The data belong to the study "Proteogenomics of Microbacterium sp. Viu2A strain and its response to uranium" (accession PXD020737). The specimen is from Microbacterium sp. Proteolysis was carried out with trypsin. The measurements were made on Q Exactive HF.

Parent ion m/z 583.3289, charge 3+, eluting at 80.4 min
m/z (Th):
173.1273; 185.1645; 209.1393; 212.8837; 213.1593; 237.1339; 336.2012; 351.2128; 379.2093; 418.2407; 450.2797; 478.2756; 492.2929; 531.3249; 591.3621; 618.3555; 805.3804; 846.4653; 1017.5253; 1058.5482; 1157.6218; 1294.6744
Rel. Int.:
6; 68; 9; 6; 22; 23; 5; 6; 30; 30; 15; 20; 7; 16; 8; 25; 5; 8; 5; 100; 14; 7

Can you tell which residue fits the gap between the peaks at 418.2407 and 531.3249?
Observed difference: 113.0842. Matching residue: leucine or isoleucine (L/I). Residue mass: 113.0841.

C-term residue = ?
That is arginine (R).

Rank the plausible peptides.
- VLAAVHVPDDLSLATAR | 99%

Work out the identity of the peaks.
185.16: a(2)
209.14: VH-CO internal
213.16: b(2)
237.13: VH internal
336.20: VHV internal
379.21: AAVH internal
418.24: y(4)
531.32: y(5)
591.36: b(6)
618.36: y(6)
846.47: y(8)
1017.53: b(10)
1058.55: y(10)
1157.62: y(11)
1294.67: y(12)

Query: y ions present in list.
y4, y5, y6, y8, y10, y11 and y12.